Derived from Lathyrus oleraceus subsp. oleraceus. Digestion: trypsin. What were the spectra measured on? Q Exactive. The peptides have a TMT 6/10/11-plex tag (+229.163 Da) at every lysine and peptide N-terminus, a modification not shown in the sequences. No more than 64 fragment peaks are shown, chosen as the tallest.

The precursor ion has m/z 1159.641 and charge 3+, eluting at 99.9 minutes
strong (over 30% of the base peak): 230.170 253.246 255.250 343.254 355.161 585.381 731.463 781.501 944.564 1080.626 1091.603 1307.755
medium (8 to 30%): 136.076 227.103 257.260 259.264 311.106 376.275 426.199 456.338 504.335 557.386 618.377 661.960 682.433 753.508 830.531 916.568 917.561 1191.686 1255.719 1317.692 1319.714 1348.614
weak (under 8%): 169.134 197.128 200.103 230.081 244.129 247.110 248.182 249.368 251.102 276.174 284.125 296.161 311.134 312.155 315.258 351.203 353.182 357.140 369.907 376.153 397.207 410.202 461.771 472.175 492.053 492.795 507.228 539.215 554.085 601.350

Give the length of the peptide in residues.
A total of 27 residues.

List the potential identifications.
LLEPVYM[Oxidation]VEIQAPEQALGGIYSVLNQK
Confidence: confident

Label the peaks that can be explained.
b6 at 944.564; b5 at 781.501; b3 at 585.381; b7 at 1091.603; int. PEQ at 355.161; y10 at 1307.755; y4 at 731.463; cleaved tag at 230.170; y7 at 1080.626; b1 at 343.254; Imm-Y at 136.076; y6 at 917.561; y3 at 618.377; y1 at 376.275; b9 at 1319.714; int. QAPE at 426.199; int. EP at 227.103; a6 at 916.568; int. YM[Oxidation] at 311.106; y5 at 830.531; y2 at 504.335; b2 at 456.338; a5 at 753.508; b9-CH4SO at 1255.719; a3 at 557.386; b4 at 682.433; y3-NH3 at 601.350; int. M[Oxidation]V at 247.110; int. PV at 197.128; int. YM[Oxidation]VE at 539.215; int. QA at 200.103; int. PVYM[Oxidation] at 507.228; int. M[Oxidation]VE at 376.153; a1 at 315.258; int. PV-CO at 169.134; int. YS at 251.102